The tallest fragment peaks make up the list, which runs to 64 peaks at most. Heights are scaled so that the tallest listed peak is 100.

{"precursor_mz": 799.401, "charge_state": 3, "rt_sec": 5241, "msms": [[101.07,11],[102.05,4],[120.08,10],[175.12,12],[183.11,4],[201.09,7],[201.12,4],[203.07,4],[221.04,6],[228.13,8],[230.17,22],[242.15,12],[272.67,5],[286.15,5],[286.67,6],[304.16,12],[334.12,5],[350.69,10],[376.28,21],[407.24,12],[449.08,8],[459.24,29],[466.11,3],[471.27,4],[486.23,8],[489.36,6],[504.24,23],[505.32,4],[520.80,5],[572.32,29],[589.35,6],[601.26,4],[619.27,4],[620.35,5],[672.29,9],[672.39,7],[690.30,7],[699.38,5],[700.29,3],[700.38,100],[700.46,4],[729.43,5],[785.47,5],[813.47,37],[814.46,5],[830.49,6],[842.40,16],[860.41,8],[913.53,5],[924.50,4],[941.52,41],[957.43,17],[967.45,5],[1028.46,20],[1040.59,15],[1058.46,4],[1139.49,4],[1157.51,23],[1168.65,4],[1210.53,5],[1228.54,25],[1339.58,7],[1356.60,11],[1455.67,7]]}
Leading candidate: unidentified

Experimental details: The sample material stems from Mus musculus. Sample details: strain: C57BL/6J; material: quadriceps muscle; extract: TiO2 phosphopeptide enrichment (acetyl-lysine flow-through); sex: female; mixed groups: young, aged, aged + Corylin, pooled reference. Protein cleavage by trypsin. Source instrument: Orbitrap Fusion Lumos.